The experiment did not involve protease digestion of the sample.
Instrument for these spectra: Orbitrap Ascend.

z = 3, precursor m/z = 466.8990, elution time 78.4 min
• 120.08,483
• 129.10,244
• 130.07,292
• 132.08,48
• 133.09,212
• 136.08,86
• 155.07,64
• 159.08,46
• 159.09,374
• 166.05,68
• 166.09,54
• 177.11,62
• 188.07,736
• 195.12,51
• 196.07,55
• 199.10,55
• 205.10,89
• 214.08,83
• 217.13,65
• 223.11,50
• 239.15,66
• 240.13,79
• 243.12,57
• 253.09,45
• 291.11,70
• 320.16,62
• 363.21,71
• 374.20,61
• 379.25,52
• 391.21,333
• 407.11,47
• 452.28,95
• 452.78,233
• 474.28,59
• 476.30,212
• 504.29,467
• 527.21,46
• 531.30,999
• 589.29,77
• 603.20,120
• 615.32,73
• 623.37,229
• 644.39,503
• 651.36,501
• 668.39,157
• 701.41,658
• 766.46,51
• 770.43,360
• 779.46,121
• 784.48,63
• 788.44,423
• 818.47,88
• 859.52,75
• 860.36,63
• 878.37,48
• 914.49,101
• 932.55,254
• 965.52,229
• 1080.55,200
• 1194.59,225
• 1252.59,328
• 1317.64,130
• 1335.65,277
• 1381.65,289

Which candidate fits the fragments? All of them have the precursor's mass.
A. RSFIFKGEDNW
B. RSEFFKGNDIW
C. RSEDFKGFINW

A, that is, RSFIFKGEDNW.

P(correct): 99%
Labelled peaks: 120.08 imm(F); 159.09 imm(W); 205.10 y1; 363.21 a3; 391.21 b3; 476.30 a4; 504.29 b4; 589.29 b10-NH3++; 603.20 y5-NH3; 623.37 a5; 651.36 b5; 779.46 b6; 818.47 b7-H2O; 878.37 y7-NH3; 965.52 b8; 1080.55 b9; 1194.59 b10